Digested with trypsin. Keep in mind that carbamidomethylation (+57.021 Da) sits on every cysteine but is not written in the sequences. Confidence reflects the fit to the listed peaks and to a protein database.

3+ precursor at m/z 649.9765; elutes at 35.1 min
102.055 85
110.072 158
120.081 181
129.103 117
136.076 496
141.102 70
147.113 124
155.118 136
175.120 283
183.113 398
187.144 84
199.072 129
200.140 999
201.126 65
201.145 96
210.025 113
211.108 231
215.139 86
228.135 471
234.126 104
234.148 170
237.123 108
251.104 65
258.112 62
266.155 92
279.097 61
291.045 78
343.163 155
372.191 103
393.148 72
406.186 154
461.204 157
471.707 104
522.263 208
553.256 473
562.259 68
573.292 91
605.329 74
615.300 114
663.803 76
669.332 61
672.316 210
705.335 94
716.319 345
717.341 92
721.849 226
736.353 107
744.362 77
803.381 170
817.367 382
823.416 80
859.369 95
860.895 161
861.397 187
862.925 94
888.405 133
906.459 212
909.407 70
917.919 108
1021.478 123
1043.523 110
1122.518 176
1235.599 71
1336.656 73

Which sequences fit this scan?
LNDYVNADHGLYFNHR, 99%

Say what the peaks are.
200.14: a2
136.08: imm(Y)
228.14: b2
175.12: y1
211.11: b2-NH3
721.85: y12^2
906.46: y7
672.32: y11^2
522.26: y8^2
861.40: y14^2 iso1
120.08: imm(F)
803.38: y13^2
860.90: y14^2
110.07: imm(H)
343.16: b3
615.30: y10^2
1043.52: y8
917.92: y15^2
736.35: y5
201.15: a2 iso1
573.29: y4
663.80: y11-NH3^2
909.41: y15-NH3^2
251.10: DY-CO internal
279.10: DY internal

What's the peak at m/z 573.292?
The ion y4 accounts for m/z 573.292: the last 4 residues (FNHR), charge 1+.

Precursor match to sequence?
The m/z calculates to 649.9747, so the error is +2.7 ppm.